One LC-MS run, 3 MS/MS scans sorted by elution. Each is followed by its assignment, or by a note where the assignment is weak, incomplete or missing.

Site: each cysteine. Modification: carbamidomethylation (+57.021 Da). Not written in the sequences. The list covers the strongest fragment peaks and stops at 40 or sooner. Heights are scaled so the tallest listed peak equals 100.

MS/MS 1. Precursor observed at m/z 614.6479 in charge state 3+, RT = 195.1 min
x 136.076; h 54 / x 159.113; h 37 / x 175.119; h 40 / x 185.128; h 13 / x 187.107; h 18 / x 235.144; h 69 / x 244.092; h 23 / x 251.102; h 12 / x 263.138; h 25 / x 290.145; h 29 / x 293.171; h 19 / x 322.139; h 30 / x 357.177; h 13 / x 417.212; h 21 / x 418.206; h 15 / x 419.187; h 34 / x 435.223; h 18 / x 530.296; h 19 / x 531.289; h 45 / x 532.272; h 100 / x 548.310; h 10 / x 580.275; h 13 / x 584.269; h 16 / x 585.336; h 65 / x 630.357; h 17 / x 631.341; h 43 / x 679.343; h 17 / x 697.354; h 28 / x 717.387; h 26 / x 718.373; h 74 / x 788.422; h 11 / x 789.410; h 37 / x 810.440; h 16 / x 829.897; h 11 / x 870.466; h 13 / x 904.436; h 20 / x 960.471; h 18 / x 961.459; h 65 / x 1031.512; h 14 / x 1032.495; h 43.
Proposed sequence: YVSYALLAGDASVLQ[+0.9840]DR [95%]
Peaks accounted for: 532.272 [y4], 718.373 [y6], 235.144 [a2], 961.459 [y9], 136.076 [Imm-Y], 1032.495 [y10], 631.341 [y5], 175.119 [y1], 159.113 [VS-CO internal], 789.410 [y7], 419.187 [y3], 322.139 [SYA internal], 290.145 [y2], 697.354 [b6], 263.138 [b2], 244.092 [AGD internal], 904.436 [y8], 435.223 [SYAL internal], 187.107 [VS internal], 679.343 [b6-H2O], 810.440 [b7], 584.269 [b5], 357.177 [LAGD internal], 185.128 [AL internal], 251.102 [SY internal]

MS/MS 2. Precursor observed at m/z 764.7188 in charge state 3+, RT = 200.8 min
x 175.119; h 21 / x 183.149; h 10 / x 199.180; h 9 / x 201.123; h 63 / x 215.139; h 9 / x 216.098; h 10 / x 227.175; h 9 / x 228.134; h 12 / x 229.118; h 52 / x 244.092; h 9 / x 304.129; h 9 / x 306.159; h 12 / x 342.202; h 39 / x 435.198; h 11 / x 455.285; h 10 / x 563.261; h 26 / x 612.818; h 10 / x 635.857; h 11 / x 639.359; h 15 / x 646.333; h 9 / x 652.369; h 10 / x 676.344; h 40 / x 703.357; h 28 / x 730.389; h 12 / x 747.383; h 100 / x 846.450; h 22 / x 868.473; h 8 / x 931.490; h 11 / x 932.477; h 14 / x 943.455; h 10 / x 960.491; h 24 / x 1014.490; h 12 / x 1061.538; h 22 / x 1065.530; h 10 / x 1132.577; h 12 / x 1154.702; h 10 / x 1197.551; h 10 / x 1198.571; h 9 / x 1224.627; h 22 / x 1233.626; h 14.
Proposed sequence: DILLENCSLTATNVALQEMR with an M+1 precursor [98%]
Peaks accounted for: 747.383 [y6], 201.123 [a2], 229.118 [b2], 676.344 [y5], 342.202 [b3], 563.261 [y4], 960.491 [y8], 846.450 [y7], 1061.538 [y9], 175.119 [y1], 1233.626 [y11], 306.159 [y2], 1132.577 [y10], 435.198 [y3], 216.098 [TN internal], 455.285 [b4], 227.175 [IL internal], 244.092 [EN internal], 215.139 [LT internal], 199.180 [IL-CO internal]

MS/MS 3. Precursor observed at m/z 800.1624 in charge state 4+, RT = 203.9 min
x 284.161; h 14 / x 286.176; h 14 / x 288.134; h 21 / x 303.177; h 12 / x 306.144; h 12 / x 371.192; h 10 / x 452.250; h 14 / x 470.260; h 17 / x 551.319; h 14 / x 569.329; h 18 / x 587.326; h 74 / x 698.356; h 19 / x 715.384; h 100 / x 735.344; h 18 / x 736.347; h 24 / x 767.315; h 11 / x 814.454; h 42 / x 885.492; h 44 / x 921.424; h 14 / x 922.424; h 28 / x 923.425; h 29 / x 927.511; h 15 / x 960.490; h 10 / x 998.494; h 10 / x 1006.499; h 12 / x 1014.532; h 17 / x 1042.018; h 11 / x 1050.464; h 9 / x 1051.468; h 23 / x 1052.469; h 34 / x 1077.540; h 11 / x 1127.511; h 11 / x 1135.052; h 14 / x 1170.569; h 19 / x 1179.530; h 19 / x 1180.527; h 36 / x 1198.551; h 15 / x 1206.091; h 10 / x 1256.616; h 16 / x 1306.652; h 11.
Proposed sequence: SVVTTVVTAADAAGRFPSQN[-17.0265]DLEAVQGNIQR [30%] / SVVTTVVTAADAAGRFPSQ[-17.0265]NDLEAVQGNIQR [5%]
The site of the modification is ambiguous.
Peaks accounted for under the best match: 715.384 [y6], 587.326 [y5], 885.492 [y8], 814.454 [y7], 698.356 [y6-NH3], 1170.569 [y22++], 569.329 [b6-H2O], 470.260 [b5-H2O], 1014.532 [y9], 1256.616 [y24++], 1135.052 [y21++], 286.176 [b3], 1006.499 [y18++], 303.177 [y2], 1077.540 [y20++], 1042.018 [y19++], 1206.091 [y23++]

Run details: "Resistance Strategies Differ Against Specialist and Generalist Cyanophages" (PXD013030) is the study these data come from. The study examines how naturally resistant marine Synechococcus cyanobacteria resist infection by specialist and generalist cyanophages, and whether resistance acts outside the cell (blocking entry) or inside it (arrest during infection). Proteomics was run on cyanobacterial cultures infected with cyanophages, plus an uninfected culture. Conditions of this sample: organism: Synechococcus; treatment: cyanophage infection. The protein sample was treated with trypsin for digestion. The peptide ions were fragmented by HCD; the mass spectrometer was Q Exactive.